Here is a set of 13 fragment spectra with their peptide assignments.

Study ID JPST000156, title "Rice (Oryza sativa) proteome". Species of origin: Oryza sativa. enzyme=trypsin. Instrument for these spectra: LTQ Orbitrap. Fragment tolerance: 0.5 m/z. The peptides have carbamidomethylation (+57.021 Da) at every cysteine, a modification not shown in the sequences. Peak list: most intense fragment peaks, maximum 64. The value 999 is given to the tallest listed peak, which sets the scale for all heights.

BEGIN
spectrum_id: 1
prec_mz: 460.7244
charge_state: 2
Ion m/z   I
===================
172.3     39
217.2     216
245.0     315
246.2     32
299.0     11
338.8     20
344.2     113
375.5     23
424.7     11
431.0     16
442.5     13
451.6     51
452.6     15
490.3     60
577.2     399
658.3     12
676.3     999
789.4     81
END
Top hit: MLVSDEAR (0.99)
Marked peaks: 217.2 [a2], 245.0 [b2], 246.2 [y2], 338.8 [y6²⁺], 344.2 [b3], 451.6 [prec-H2O²⁺], 490.3 [y4], 577.2 [y5], 658.3 [y6-H2O], 676.3 [y6], 789.4 [y7]

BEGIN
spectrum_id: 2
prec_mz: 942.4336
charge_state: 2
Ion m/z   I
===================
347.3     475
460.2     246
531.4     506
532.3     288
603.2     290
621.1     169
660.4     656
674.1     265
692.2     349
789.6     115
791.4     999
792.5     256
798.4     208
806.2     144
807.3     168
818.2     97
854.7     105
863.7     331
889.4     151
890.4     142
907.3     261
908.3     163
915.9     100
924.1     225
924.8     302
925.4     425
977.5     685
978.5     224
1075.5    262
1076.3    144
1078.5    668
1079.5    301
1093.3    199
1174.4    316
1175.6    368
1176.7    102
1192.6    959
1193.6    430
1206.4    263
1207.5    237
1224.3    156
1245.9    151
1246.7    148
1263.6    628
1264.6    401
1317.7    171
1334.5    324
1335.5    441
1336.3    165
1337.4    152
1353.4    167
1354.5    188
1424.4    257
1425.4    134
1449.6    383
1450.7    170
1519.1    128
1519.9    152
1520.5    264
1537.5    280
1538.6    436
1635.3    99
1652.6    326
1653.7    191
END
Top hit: ASLYDAANTWMEALDGR (0.99)
Marked peaks: 347.3 [y3], 460.2 [y4], 531.4 [y5], 603.2 [b6-H2O], 621.1 [b6], 660.4 [y6], 692.2 [b7], 791.4 [y7], 792.5 [y7 13C], 806.2 [b8], 863.7 [y15²⁺], 889.4 [b9-H2O], 907.3 [b9], 908.3 [b9 13C], 977.5 [y8], 978.5 [y8 13C], 1075.5 [b10-H2O], 1076.3 [b10-H2O 13C], 1078.5 [y9], 1079.5 [y9 13C], 1093.3 [b10], 1192.6 [y10], 1193.6 [y10 13C], 1224.3 [b11], 1263.6 [y11], 1264.6 [y11 13C], 1334.5 [y12], 1335.5 [b12-H2O], 1336.3 [b12-H2O 13C], 1353.4 [b12], 1424.4 [b13], 1425.4 [b13 13C], 1449.6 [y13], 1450.7 [y13 13C], 1520.5 [b14-NH3], 1537.5 [b14], 1652.6 [b15], 1653.7 [b15 13C]

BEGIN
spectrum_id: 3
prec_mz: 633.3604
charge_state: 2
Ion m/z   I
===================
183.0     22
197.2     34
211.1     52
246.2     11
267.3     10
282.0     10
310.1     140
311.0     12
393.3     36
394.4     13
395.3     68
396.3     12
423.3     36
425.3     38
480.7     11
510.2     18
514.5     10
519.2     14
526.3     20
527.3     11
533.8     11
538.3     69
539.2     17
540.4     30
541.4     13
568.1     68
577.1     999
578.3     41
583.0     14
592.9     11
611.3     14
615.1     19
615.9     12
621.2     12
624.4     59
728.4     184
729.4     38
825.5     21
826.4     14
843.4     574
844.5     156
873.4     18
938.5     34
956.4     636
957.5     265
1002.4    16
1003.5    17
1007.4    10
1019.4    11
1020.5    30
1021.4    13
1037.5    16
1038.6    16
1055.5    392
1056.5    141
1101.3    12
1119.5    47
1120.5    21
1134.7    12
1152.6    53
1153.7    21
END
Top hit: LPVLDTSFFVK (0.99)
Marked peaks: 183.0 [a2], 211.1 [b2], 310.1 [b3], 393.3 [y3], 394.4 [y3 13C], 395.3 [a4], 423.3 [b4], 538.3 [b5], 539.2 [b5 13C], 540.4 [y4], 541.4 [y4 13C], 577.1 [y10²⁺], 624.4 [prec-H2O²⁺], 728.4 [y6], 729.4 [y6 13C], 825.5 [y7-H2O], 843.4 [y7], 844.5 [y7 13C], 938.5 [y8-H2O], 956.4 [y8], 957.5 [y8 13C], 1020.5 [b9], 1021.4 [b9 13C], 1055.5 [y9], 1056.5 [y9 13C], 1119.5 [b10], 1120.5 [b10 13C], 1152.6 [y10], 1153.7 [y10 13C]

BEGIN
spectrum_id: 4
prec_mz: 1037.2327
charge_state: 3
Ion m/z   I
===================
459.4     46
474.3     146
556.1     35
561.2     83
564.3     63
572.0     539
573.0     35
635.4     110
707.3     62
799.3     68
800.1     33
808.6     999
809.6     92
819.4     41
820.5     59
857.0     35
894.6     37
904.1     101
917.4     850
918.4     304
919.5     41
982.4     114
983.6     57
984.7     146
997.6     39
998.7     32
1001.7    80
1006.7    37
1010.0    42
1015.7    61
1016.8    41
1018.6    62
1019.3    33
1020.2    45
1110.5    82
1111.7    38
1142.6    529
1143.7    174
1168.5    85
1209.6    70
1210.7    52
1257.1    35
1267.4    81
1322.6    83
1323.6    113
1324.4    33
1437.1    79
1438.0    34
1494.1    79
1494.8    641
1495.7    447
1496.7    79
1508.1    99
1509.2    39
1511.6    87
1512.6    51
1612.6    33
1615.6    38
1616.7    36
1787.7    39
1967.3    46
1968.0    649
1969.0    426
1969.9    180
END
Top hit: WSFRPPILIVIGDPTCDPKPLQYALGR (0.90)
Marked peaks: 459.4 [y8²⁺], 561.2 [y5-H2O], 572.0 [y10²⁺], 707.3 [y6], 808.6 [y14²⁺], 820.5 [y7], 857.0 [y15-H2O²⁺], 894.6 [y16²⁺], 917.4 [y8], 918.4 [y8 13C], 984.7 [b17²⁺], 997.6 [b8], 1110.5 [b9], 1111.7 [b9 13C], 1142.6 [y10], 1143.7 [y10 13C], 1209.6 [b10], 1210.7 [b10 13C], 1257.1 [b22-H2O²⁺], 1267.4 [y23²⁺], 1322.6 [b11], 1494.8 [b13], 1495.7 [b13 13C], 1787.7 [y16], 1968.0 [b17], 1969.0 [b17 13C]

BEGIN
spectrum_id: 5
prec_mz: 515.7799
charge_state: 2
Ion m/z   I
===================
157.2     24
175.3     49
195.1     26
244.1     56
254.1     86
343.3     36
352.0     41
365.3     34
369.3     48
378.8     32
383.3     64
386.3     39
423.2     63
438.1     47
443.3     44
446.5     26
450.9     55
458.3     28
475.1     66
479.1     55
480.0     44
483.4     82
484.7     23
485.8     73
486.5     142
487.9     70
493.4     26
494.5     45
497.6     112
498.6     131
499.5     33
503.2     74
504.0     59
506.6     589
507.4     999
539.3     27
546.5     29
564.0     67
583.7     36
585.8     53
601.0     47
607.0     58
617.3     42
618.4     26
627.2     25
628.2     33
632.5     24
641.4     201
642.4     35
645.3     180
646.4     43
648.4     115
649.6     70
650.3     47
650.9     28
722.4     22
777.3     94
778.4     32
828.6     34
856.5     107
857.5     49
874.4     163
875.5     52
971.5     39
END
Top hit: RPEYVPNR (0.99)
Marked peaks: 157.2 [y1-H2O], 175.3 [y1], 254.1 [b2], 365.3 [b3-H2O], 369.3 [y3-NH3], 383.3 [b3], 386.3 [y3], 506.6 [prec-H2O²⁺], 645.3 [b5], 646.4 [b5 13C], 648.4 [y5], 777.3 [y6], 778.4 [y6 13C], 856.5 [b7], 874.4 [y7], 875.5 [y7 13C]

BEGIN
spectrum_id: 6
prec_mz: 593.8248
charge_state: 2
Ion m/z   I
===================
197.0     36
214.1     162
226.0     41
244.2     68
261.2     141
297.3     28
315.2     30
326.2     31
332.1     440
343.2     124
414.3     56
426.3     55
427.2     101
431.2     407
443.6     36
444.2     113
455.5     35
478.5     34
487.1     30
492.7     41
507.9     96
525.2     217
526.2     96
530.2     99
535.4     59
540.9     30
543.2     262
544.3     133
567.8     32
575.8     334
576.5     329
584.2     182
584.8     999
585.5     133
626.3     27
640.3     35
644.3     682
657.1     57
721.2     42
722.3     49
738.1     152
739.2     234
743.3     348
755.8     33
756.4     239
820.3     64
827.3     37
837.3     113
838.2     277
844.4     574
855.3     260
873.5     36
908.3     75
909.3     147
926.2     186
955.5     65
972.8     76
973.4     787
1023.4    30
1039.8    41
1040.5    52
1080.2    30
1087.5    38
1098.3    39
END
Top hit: VNETVNVVANK (0.99)
Marked peaks: 197.0 [b2-NH3], 214.1 [b2], 244.2 [y2-NH3], 261.2 [y2], 326.2 [b3-NH3], 332.1 [y3], 343.2 [b3], 426.3 [b4-H2O], 427.2 [b4-NH3], 431.2 [y4], 444.2 [b4], 525.2 [b5-H2O], 530.2 [y5], 543.2 [b5], 584.8 [prec-H2O²⁺], 626.3 [y6-H2O], 640.3 [b6-NH3], 644.3 [y6], 657.1 [b6], 738.1 [b7-H2O], 739.2 [b7-NH3], 743.3 [y7], 756.4 [b7], 837.3 [b8-H2O], 844.4 [y8], 855.3 [b8], 908.3 [b9-H2O], 909.3 [b9-NH3], 926.2 [b9], 955.5 [y9-H2O], 973.4 [y9], 1023.4 [b10-NH3], 1040.5 [b10], 1087.5 [y10]

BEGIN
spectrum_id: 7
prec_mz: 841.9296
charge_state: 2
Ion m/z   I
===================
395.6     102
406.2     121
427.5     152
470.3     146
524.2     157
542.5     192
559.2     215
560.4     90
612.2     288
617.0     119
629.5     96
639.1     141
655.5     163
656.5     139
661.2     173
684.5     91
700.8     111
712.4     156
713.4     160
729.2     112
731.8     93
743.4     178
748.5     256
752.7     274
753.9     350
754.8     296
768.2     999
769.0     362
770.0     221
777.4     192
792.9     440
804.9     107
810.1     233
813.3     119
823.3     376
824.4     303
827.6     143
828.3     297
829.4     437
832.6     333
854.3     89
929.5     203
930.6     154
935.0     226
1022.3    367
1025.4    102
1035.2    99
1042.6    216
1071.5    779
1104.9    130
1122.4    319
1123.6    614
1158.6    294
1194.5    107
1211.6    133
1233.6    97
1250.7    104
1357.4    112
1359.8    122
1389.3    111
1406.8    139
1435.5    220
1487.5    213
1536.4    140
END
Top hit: DFDFSPLLSTQLATK (0.99)
Marked peaks: 612.2 [b5], 661.2 [y6], 748.5 [y7], 832.6 [prec-H2O²⁺], 1022.3 [b9], 1071.5 [y10], 1123.6 [b10], 1158.6 [y11], 1435.5 [b13]

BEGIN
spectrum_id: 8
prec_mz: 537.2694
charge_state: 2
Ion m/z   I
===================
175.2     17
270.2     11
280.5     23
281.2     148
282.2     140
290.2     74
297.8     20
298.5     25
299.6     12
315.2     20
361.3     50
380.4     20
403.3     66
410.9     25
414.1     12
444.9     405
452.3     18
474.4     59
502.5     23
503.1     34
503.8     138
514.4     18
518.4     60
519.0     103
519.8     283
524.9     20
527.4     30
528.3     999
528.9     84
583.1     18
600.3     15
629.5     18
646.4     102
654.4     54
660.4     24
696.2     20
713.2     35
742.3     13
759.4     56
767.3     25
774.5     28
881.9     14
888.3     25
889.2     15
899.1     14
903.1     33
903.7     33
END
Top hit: AVENWLADR (0.99)
Marked peaks: 175.2 [y1], 290.2 [y2], 361.3 [y3], 474.4 [y4], 528.3 [prec-H2O²⁺], 660.4 [y5], 774.5 [y6]

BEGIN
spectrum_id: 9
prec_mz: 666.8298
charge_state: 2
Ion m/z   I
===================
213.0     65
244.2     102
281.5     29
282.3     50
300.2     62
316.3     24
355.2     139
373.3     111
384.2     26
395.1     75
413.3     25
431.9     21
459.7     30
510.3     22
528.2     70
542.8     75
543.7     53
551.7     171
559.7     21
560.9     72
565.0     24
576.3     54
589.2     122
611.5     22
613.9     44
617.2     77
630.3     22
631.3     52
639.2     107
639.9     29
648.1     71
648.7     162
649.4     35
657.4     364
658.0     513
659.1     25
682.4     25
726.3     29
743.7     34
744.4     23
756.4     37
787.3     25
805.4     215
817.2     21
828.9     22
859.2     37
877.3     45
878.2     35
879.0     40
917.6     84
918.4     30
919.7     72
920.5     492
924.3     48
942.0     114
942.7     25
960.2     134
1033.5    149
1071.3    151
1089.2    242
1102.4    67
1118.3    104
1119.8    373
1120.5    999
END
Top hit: VLSLDESSEEPK (0.99)
Marked peaks: 244.2 [y2], 282.3 [b3-H2O], 300.2 [b3], 355.2 [y3-H2O], 373.3 [y3], 413.3 [b4], 510.3 [b5-H2O], 528.2 [b5], 551.7 [y10-H2O²⁺], 560.9 [y10²⁺], 589.2 [y5], 639.2 [b6-H2O], 657.4 [b6], 658.0 [prec-H2O²⁺], 787.3 [y7-H2O], 805.4 [y7], 920.5 [y8], 1033.5 [y9], 1120.5 [y10]

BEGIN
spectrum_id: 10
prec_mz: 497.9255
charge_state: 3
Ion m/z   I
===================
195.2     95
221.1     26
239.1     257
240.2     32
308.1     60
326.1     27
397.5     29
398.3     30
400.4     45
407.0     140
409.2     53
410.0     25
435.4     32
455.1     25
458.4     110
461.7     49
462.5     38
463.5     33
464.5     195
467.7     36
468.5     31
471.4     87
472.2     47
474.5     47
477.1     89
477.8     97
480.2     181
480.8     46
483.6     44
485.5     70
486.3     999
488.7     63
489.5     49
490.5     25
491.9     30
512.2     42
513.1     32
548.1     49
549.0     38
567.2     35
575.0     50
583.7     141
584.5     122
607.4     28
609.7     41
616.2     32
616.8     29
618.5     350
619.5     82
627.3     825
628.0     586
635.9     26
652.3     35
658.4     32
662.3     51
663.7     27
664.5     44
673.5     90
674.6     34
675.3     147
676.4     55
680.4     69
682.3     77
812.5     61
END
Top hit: THSAAVLHYNHGGK (0.99)
Marked peaks: 239.1 [b2], 308.1 [b3-H2O], 326.1 [b3], 407.0 [y7²⁺], 464.5 [y13³⁺], 512.2 [y5], 567.2 [b6], 583.7 [y11²⁺], 618.5 [y12-H2O²⁺], 627.3 [y12²⁺], 673.5 [b13²⁺], 675.3 [y6], 676.4 [y6 13C], 680.4 [b7], 812.5 [y7]

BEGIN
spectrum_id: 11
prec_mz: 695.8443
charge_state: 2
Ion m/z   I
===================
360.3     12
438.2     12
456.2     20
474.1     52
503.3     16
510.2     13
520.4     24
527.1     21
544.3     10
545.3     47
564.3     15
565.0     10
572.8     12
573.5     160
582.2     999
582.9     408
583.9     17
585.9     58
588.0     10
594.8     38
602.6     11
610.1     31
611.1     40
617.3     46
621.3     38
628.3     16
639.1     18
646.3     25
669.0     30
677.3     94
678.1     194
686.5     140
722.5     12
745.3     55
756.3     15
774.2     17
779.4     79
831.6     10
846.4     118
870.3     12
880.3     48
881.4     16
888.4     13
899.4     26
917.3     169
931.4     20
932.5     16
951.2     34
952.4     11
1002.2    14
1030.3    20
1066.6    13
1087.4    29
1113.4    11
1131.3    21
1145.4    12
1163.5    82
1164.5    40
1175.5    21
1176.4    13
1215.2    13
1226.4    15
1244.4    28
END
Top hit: DSTGLATQNNELK (0.99)
Marked peaks: 456.2 [b5-H2O], 474.1 [b5], 527.1 [b6-H2O], 545.3 [b6], 594.8 [y11²⁺], 617.3 [y5], 646.3 [b7], 686.5 [prec-H2O²⁺], 745.3 [y6], 846.4 [y7], 899.4 [y8-H2O], 917.3 [y8], 1087.4 [y10], 1131.3 [b11], 1244.4 [b12]

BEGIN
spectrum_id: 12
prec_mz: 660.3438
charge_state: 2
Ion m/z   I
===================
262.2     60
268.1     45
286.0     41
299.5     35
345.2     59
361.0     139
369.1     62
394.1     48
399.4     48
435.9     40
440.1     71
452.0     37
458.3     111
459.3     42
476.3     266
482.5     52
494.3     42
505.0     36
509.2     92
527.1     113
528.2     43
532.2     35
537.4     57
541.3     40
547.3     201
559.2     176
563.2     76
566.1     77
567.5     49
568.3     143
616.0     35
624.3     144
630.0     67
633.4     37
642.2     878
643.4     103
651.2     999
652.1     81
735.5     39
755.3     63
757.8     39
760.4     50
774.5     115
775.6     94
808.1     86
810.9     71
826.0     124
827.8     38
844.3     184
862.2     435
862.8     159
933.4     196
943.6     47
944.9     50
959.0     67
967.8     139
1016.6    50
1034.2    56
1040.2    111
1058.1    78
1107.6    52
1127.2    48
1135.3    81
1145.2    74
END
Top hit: IATTASDIADVSR (0.99)
Marked peaks: 262.2 [y2], 268.1 [b3-H2O], 286.0 [b3], 361.0 [y3], 369.1 [b4-H2O], 440.1 [b5-H2O], 458.3 [b5], 476.3 [y4], 527.1 [b6-H2O], 528.2 [b6-H2O 13C], 547.3 [y5], 559.2 [y11-H2O²⁺], 568.3 [y11²⁺], 642.2 [b7-H2O], 643.4 [b7-H2O 13C], 651.2 [prec-H2O²⁺], 755.3 [b8-H2O], 844.3 [b9 or y8-H2O], 862.2 [y8], 933.4 [y9], 1016.6 [y10-H2O], 1135.3 [y11]

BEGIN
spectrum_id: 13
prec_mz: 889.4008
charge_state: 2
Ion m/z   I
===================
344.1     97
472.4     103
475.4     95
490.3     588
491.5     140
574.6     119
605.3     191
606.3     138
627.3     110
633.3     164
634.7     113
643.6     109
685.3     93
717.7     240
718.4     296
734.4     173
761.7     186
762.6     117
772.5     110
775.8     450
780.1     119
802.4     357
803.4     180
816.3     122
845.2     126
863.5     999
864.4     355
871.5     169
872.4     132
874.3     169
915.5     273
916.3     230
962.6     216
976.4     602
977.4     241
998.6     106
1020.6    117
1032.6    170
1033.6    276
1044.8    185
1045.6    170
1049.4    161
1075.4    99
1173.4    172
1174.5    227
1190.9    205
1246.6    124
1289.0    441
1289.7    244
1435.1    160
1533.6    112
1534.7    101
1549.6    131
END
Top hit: VEDPFDVIEEDPSMR (0.99)
Marked peaks: 344.1 [b3], 490.3 [y4], 491.5 [y4 13C], 605.3 [y5], 685.3 [b6-H2O], 734.4 [y6], 775.8 [y13²⁺], 802.4 [b7], 803.4 [b7 13C], 863.5 [y7], 864.4 [y7 13C], 915.5 [b8], 976.4 [y8], 977.4 [y8 13C], 1075.4 [y9], 1549.6 [y13]